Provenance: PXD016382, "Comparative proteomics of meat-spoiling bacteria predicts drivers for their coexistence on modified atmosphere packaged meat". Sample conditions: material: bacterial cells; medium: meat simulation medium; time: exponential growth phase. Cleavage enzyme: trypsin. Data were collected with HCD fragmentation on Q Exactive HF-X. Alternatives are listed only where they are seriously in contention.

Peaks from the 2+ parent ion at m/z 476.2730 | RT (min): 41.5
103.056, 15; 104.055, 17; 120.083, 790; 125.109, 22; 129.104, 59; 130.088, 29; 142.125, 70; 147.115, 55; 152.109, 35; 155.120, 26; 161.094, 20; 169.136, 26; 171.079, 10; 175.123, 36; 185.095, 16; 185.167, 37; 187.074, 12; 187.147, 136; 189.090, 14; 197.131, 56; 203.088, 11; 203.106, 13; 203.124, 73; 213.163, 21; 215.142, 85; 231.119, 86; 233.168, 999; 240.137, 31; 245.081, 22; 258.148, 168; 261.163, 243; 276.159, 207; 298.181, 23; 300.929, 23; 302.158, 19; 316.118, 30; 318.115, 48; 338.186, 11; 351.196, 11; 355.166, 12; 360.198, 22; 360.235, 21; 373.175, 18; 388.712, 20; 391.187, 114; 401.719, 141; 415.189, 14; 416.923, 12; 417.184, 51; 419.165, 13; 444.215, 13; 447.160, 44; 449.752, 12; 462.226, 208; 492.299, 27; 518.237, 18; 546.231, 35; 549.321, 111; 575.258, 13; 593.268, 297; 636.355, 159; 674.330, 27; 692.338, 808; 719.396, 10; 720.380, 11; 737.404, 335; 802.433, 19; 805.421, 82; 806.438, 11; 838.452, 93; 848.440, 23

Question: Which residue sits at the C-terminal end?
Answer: Arginine, written R.

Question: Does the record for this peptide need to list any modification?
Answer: No.

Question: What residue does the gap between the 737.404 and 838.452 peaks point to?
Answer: The spacing comes out at 101.048. That corresponds to threonine (T), residue mass 101.048.

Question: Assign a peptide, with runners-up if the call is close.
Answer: LTTSGGFLR
Match probability: 99%

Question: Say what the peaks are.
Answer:
120.083 F immonium
175.123 y1
187.147 a2
197.131 b2-H2O
215.142 b2
298.181 b3-H2O
360.198 y7-H2O²⁺
492.299 y4
549.321 y5
636.355 y6
719.396 y7-H2O
720.380 y7-NH3
737.404 y7
838.452 y8

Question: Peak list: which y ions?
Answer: y1, y4, y5, y6, y7 and y8.

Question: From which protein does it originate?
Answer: Cyclic-di-AMP receptor (KII88_08770, A0AB35G1D3, Leuconostoc gelidum), residues 30 to 38 (not unique: other genes encoding it, 1).

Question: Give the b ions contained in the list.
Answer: b2.